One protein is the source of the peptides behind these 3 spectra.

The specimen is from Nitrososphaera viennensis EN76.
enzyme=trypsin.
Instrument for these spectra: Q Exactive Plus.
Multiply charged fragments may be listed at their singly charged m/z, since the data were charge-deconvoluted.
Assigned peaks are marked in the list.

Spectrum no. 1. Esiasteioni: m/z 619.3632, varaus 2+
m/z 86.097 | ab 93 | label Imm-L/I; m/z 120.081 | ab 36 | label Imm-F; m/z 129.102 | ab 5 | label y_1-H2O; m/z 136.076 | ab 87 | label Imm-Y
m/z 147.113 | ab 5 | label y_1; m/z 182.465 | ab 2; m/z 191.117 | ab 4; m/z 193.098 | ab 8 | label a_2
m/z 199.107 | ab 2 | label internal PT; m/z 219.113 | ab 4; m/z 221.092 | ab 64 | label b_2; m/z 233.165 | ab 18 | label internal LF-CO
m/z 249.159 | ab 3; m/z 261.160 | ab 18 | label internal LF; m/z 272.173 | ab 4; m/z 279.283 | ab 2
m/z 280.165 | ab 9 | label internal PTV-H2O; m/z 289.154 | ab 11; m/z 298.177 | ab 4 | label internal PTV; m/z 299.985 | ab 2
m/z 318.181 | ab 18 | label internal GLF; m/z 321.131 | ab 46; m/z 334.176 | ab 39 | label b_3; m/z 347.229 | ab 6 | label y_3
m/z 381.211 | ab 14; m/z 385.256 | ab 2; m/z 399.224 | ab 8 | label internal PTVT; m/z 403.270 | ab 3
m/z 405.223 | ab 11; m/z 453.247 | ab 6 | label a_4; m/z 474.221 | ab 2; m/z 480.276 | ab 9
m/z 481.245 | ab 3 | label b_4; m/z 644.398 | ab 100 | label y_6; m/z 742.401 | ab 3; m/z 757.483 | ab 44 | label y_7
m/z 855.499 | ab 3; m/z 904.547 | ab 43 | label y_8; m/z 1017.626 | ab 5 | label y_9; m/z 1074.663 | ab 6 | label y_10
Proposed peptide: YGLFLPTVTVK (confidence 99%)

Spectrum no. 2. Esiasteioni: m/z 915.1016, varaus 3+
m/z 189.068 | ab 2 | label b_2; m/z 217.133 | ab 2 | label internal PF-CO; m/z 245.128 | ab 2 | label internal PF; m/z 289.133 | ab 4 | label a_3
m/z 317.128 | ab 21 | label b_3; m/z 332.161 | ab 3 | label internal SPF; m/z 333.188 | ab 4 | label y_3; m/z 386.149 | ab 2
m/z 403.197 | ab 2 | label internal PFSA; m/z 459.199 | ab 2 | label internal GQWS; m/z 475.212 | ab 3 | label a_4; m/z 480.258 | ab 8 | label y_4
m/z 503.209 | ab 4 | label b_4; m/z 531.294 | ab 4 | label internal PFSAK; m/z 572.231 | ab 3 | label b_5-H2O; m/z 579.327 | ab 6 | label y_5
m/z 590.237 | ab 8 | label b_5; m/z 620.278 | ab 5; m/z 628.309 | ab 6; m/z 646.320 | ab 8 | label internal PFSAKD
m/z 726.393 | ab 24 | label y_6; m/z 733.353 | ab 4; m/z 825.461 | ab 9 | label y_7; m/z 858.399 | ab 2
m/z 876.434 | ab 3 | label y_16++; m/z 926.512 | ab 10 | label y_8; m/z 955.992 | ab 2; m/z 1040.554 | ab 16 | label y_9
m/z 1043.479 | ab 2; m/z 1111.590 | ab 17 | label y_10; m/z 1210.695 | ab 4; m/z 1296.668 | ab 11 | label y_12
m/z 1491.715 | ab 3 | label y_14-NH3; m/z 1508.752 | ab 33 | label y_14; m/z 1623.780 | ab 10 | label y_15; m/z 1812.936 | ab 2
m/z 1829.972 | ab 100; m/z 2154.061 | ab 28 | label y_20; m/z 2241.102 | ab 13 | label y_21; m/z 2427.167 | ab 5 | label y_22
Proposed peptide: MGQWSPFSAKDPDGQANTVFVFSAR (confidence 99%)

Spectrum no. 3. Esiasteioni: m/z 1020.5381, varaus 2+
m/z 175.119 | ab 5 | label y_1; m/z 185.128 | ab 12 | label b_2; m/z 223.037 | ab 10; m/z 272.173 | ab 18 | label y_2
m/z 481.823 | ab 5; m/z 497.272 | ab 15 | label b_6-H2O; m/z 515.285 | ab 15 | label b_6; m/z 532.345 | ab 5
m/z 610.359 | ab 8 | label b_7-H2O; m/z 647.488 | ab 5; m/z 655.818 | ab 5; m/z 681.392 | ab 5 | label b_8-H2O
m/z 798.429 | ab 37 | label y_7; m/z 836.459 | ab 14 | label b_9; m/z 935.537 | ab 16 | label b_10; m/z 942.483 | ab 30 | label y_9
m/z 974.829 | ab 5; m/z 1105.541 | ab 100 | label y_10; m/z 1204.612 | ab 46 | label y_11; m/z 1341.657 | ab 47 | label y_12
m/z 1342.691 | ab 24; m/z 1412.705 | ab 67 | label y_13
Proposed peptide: AIASATIAHVYGSPGSWVPR (confidence 99%)

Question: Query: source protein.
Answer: Putative surface-associated Ca2+-binding protein, hemolysin-type (NVIE_001010, A0A060HM75).

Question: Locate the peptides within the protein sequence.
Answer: AIASATIAHVYGSPGSWVPR (244-263), YGLFLPTVTVK (363-373), MGQWSPFSAKDPDGQANTVFVFSAR (405-429).

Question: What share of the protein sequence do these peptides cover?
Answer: 56 out of 668 residues (8%).